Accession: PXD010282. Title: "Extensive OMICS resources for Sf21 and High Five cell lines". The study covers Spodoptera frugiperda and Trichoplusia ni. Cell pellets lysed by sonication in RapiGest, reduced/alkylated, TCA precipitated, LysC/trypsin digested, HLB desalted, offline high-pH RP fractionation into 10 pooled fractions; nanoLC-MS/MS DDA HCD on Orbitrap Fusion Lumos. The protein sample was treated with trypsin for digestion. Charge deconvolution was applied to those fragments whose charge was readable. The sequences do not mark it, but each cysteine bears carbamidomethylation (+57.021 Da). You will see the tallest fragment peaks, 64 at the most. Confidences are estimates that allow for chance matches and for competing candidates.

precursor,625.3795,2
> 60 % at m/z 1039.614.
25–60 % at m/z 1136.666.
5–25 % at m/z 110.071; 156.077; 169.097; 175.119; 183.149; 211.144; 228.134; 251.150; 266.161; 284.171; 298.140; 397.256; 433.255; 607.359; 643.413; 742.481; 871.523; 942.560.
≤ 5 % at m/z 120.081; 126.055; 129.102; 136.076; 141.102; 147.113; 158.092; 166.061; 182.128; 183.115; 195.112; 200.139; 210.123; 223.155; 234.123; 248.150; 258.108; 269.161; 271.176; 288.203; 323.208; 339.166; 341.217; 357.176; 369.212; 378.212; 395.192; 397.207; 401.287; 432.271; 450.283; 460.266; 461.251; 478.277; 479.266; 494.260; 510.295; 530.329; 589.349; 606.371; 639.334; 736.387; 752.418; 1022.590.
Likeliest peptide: LPPAEVLEIIR [0.99]
Chemical formula: C58H100N14O16; Theoretical neutral mass: 1248.7442 Da; Mass error: +0.2 ppm; Share of listed intensity explained: 62%; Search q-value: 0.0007; Protein match: DNA-directed RNA polymerase III subunit RPC5 (LOC118264291, A0A2H1VIS8); Observed mass: 1248.744 Da
Ions assigned: 1039.614 [y9], 1136.666 [y10], 183.149 [a2], 942.560 [y8], 211.144 [b2], 871.523 [y7], 742.481 [y6], 175.119 [y1], 643.413 [y5], 298.140 [internal PAE], 169.097 [internal PA], 141.102 [internal PA-CO], 401.287 [y3], 397.207 [internal PAEV], 530.329 [y4], 639.334 [internal PAEVLE], 395.192 [internal PPAE], 510.295 [internal PAEVL], 1022.590 [y9-NH3], 158.092 [y1-NH3], 195.112 [internal PP], 288.203 [y2], 271.176 [y2-NH3], 494.260 [internal PPAEV]